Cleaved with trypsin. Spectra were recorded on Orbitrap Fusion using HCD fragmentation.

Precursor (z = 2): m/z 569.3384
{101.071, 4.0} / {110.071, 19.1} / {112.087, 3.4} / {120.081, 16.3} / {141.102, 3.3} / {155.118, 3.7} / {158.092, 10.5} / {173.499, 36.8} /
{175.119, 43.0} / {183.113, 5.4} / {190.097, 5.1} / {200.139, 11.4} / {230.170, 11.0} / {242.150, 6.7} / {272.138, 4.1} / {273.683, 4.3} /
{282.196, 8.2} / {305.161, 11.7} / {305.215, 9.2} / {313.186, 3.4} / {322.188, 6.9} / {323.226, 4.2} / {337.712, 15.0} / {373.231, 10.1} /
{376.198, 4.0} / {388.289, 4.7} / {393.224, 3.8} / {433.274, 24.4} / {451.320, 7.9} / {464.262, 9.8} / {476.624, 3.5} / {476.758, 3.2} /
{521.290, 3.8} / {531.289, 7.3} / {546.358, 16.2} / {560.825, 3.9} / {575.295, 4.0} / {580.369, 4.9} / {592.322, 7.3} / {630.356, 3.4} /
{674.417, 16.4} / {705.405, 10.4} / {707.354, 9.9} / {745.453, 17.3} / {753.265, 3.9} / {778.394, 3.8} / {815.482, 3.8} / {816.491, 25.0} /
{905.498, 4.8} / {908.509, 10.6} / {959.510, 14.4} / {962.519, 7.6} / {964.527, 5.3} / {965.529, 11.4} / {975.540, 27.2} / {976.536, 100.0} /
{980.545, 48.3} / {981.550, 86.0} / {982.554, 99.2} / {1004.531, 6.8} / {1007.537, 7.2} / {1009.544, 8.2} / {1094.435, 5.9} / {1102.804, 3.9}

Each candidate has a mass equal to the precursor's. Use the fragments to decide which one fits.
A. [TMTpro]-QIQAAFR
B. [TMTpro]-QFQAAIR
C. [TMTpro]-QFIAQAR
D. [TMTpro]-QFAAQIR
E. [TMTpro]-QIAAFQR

It's A: [TMTpro]-QIQAAFR. Match counts for b and y ions: 11 for A, 3 for B, 3 for C, 3 for D and 6 for E.

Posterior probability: 99%
Peaks accounted for: {"y1": 175.119, "y2": 322.188, "y3": 393.224, "y4": 464.262, "y5": 592.322, "y6": 705.405, "b1": 433.274, "b2": 546.358, "b3": 674.417, "b4": 745.453, "b5": 816.491, "y1-NH3": 158.092, "y2-NH3": 305.161, "y3-NH3": 376.198, "y5-NH3": 575.295, "prec-NH3++": 560.825, "int IQA": 313.186, "imm Q": 101.071, "imm R-NH3": 112.087, "imm F": 120.081, "whole tag": 305.215}